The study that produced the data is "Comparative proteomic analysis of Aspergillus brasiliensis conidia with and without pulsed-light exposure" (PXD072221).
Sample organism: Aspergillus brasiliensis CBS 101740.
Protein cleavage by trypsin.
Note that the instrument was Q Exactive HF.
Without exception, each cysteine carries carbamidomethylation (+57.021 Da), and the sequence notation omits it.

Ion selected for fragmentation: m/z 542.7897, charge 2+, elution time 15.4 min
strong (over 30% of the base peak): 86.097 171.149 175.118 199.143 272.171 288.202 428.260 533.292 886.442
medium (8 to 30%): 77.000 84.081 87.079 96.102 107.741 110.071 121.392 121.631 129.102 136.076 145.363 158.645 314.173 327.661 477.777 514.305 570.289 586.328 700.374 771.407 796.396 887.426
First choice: VVDANGTPVGR
Match confidence: almost certain, 99%
Calculated mass: 1083.5673 Da; Mass error: -2.2 ppm; Share of listed intensity explained: 43%; Backbone bonds with an ion: 6 of 10; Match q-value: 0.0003; From protein: DUF6987 domain-containing protein (ASPBRDRAFT_130294, A0A1L9UDQ2); Residues: 687-697; Taxon: Aspergillus brasiliensis; Observed mass: 1083.565 Da; Stretches of unproven order: G6-T7, P8-G10
Annotation: a2 at 171.149, y1 at 175.118, b2 at 199.143, b3 at 314.173, y4 at 428.260, y6 at 586.328, y7 at 700.374, y8 at 771.407, y9 at 886.442